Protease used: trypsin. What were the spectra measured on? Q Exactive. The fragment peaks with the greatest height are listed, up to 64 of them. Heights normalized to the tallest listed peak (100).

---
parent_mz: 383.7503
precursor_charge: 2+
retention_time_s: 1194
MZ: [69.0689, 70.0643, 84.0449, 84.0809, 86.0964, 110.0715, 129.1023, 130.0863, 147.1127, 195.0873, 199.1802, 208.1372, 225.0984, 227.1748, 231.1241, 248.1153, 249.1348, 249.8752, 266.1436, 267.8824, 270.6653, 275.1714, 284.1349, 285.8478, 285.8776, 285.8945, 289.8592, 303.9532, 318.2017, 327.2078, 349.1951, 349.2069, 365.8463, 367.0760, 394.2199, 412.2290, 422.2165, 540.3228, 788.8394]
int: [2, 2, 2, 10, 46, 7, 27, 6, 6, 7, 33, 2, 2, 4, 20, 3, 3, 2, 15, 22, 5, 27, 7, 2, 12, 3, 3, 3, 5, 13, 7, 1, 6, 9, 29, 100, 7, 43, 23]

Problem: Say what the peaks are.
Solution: 147.11 y1 +K; 275.17 y3 +GA; 412.23 y4 +H; 540.32 y5 +K; 270.67 y5(2+); 327.21 y6(2+) +L; 227.17 b2 +IL; 129.10 y1-H2O; 130.09 y1-NH3; 394.22 y4-H2O; 199.18 a2; 195.09 internal HG; 84.08 K-NH3 immonium; 86.10 L/I immonium; 110.07 H immonium

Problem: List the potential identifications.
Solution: ILKHGAK
Certainty: probable
Competing matches: none close

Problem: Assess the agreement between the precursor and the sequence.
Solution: From the calculated m/z, 383.7503, an error of -0.1 ppm follows.

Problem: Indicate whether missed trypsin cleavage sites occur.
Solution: 1, after K3.

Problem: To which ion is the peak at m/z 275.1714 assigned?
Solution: The ion observed at m/z 275.1714 is y3. It represents the last 3 residues (GAK), charge 1+.

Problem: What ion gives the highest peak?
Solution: The ion y4 accounts for m/z 412.2290: the last 4 residues (HGAK), charge 1+.